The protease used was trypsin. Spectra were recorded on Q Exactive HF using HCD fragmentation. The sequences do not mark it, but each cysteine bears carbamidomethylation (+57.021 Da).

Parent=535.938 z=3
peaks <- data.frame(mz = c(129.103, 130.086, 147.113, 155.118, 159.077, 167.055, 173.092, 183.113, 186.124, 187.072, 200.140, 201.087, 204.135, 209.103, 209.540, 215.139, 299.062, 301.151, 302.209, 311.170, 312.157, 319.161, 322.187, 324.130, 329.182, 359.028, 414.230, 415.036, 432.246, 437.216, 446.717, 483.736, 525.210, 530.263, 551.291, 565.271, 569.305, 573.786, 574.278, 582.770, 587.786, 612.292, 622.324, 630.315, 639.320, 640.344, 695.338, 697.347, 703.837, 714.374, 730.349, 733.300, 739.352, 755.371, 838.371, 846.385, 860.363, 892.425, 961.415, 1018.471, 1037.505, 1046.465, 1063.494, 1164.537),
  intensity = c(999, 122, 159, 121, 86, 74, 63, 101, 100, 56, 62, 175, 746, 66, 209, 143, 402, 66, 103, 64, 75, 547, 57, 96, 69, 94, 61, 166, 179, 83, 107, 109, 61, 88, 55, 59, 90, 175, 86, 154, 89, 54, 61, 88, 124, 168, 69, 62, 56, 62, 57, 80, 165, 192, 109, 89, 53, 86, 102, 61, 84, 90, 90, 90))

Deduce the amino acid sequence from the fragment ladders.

The precursor appears at m/z 535.938 with charge 3+; its neutral mass is 1604.792 Da.

y-ion series, C-terminus onward, starting at 19.018 (water plus a proton):
y1 147.113: +128.095 = K
y2 204.135: +57.022 = G
y3 319.161: +115.026 = a mass that would fit D
y4 432.246: +113.085 = L/I
y5 569.305: +137.059 = H
y6 640.344: +71.039 = A
y7 755.371: +115.027 = D
y8 892.425: +137.054 = H
y10 1063.494: +171.069 = a gap (could be G + N, in either order)
y11 1164.537: +101.043 = T
Subtracting the last y ion from MH+: 441.26 = residues left unassigned

The b ions, taken from the N-terminus, build up from a proton (1.007):
b2 200.140: +199.133 = a gap (could be A + K, in either order)
b3 329.182: +129.042 = E
b 714.374: +385.192 = residues left unassigned
b 1037.505: +323.131 = a gap (could be H + W, in either order)

Across the two ladders, b 329.182 to the complement of y 1164.537: 113.09 = L/I

Combined: <199.133>ELT<171.069>HDAHL<115.026>GK. These steps give only the mass of each gap. Leu and Ile weigh the same, so both are written L.

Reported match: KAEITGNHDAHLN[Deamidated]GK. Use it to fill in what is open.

KA accounts for the 199.133 gap (calc. 199.132).
GN accounts for the 171.069 gap (calc. 171.064).
N[Deamidated] accounts for the 115.026 gap (calc. 115.027).
Calculated mass 1604.791 Da; observed 1604.792 Da.

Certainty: 99%
Explained peaks:
y1-H2O 129.103
y1-NH3 130.086
y1 147.113
TG internal 159.077
AE-CO internal 173.092
b2-NH3 183.113
y2-H2O 186.124
DA internal 187.072
b2 200.140
AE internal 201.087
y2 204.135
AH internal 209.103
IT internal 215.139
y3-H2O 301.151
b3-H2O 311.170
b3-NH3 312.157
y3 319.161
AHL internal 322.187
HDA internal 324.130
b3 329.182
y4 432.246
DAHL internal 437.216
y8++ 446.717
b9++ 483.736
precursor-NH3+++ 530.263
y5 569.305
y11++ 582.770
b11++ 587.786
y12-H2O++ 630.315
y12++ 639.320
y6 640.344
b7-NH3 697.347
y13++ 703.837
b7 714.374
b14++ 730.349
y14++ 739.352
y7 755.371
y8 892.425
b10 1037.505
y10-NH3 1046.465
y10 1063.494
y11 1164.537